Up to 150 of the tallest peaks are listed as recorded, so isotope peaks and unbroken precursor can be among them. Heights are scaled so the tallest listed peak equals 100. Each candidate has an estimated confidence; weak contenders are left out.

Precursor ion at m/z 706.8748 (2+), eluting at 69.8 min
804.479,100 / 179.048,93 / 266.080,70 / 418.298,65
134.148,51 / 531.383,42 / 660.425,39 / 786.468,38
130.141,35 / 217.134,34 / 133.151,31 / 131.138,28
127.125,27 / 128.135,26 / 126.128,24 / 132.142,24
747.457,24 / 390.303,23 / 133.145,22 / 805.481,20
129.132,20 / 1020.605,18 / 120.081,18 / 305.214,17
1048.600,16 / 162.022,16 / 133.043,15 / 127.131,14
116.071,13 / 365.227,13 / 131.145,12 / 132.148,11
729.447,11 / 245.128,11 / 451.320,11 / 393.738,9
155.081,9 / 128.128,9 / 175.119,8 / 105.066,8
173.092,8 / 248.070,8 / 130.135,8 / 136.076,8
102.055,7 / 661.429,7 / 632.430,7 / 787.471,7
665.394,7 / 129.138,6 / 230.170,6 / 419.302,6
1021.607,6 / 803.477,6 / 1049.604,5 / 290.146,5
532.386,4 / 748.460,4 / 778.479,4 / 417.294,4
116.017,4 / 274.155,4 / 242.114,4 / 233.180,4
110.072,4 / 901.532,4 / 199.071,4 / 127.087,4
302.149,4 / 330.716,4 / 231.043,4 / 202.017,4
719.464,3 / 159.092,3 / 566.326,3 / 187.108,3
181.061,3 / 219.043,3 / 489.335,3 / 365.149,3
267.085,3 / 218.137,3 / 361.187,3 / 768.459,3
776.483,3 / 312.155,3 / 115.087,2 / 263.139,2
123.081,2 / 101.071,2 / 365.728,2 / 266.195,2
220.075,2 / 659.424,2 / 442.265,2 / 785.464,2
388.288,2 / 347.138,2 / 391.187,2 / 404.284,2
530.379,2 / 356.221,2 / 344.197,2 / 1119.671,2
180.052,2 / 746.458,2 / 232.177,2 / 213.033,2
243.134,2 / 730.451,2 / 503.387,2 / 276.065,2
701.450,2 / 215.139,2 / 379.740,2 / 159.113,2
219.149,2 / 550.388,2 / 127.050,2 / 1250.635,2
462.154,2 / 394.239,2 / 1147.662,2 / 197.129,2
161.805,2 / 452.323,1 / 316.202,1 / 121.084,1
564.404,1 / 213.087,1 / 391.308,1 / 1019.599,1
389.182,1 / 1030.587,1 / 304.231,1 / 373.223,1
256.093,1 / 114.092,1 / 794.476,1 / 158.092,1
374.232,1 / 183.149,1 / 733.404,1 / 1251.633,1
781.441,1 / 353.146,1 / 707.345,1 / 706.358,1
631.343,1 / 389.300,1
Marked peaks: 179.048 y1 +C(cam); 266.080 y2 +S; 365.149 y3 +V; 418.298 b1 +(tmtpro)-I; 531.383 b2 +L; 660.425 b3 +E; 747.457 b4 +S; 804.479 b5 +G; 901.532 b6 +P; 1048.600 b7 +F; 1147.662 b8 +V; 248.070 y2-H2O; 347.138 y3-H2O; 729.447 b4-H2O; 786.468 b5-H2O; 1030.587 b7-H2O; 390.303 a1; 503.387 a2; 632.430 a3; 719.464 a4; 776.483 a5; 1020.605 a7; 1119.671 a8; 127.087 int. GP-CO; 155.081 int. GP; 159.113 int. VS-CO; 187.108 int. VS; 215.139 int. LE-CO; 217.134 int. PF-CO; 242.114 int. SGP; 243.134 int. LE; 245.128 int. PF; 302.149 int. GPF; 344.197 int. PFV; 389.182 int. SGPF; 102.055 immonium E; 120.081 immonium F; 133.043 immonium C(cam); 305.214 cleaved tag; 126.128 tag reporter; 127.125 tag reporter; 127.131 tag reporter; 128.128 tag reporter; 128.135 tag reporter; 129.132 tag reporter; 129.138 tag reporter; 130.135 tag reporter; 130.141 tag reporter; 131.138 tag reporter; 131.145 tag reporter; 132.142 tag reporter; 132.148 tag reporter; 133.145 tag reporter; 133.151 tag reporter; 134.148 tag reporter; 121.084 immonium F 13C; 180.052 y1 13C; 218.137 int. PF-CO 13C; 267.085 y2 13C; 391.308 a1 13C; 419.302 b1 13C; 532.386 b2 13C; 661.429 b3 13C; 730.451 b4-H2O 13C; 748.460 b4 13C; 787.471 b5-H2O 13C; 805.481 b5 13C; 1021.607 a7 13C; 1049.604 b7 13C
Best candidate: (tmtpro)-ILESGPFVSC(cam), 0.99
Modified residues: a TMTpro tag on the N-terminus and carbamidomethylation on C10
Elemental formula: C57[13C]7H102N12[15N]2O19S
Monoisotopic mass: 1411.7342 Da
Intensity explained: 81%
Bonds covered: 9 of 9
Protein: Serotransferrin (TF, Q29443)
Order not fixed by the main ion series: none

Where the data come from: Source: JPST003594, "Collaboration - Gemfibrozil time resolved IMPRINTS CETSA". The sample was prepared from Homo sapiens. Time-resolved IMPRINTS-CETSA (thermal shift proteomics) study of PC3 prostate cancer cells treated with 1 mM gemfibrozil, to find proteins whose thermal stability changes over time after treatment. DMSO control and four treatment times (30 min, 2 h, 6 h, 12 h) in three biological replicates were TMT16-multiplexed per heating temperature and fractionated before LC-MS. PC3 cells treated with gemfibrozil or DMSO, heat-challenged at several temperatures, soluble proteins digested, TMT16 labelled and pooled per temperature, fractionated offline, analysed on a Q Exactive. Recorded for this sample: strain: PC3; fraction: 12. Cleaved with trypsin. Which instrument and fragmentation? Q Exactive and HCD.